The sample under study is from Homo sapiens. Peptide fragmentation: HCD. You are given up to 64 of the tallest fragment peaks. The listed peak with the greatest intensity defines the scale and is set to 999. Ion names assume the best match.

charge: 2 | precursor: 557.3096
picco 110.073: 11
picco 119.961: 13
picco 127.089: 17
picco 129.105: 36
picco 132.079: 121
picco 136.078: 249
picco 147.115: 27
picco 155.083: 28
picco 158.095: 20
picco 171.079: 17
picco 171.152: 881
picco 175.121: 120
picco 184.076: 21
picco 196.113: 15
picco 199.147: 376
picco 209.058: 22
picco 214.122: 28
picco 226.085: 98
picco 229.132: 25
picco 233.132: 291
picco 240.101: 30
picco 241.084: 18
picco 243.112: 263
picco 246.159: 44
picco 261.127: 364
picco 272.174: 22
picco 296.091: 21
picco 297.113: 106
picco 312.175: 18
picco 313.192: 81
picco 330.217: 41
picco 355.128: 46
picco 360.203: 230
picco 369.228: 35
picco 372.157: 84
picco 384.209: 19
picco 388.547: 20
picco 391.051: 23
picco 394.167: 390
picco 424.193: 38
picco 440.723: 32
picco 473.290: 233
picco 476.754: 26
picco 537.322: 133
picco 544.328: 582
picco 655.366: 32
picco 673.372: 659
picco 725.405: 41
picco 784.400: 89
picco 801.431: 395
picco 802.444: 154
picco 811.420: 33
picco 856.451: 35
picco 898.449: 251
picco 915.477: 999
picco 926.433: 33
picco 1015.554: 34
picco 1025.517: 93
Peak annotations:
mz,ion
158.095,y1-NH3
171.152,a2
175.121,y1
199.147,b2
214.122,int VN
229.132,y2-NH3
243.112,int NQ
246.159,y2
313.192,b3
360.203,y3
372.157,int NQE
473.290,y4
544.328,y5
655.366,y6-H2O
673.372,y6
784.400,y7-NH3
801.431,y7
898.449,y8-NH3
915.477,y8
Hits:
#1 VVNQEALNAR [99%]
Modifications: none
Calculated mass: 1112.5938 Da
Mass error: +9.7 ppm
Backbone bonds with an ion: 8 of 9
Taxon: Homo sapiens
Neutral mass: 1112.605 Da
Residues whose order the peaks leave open: none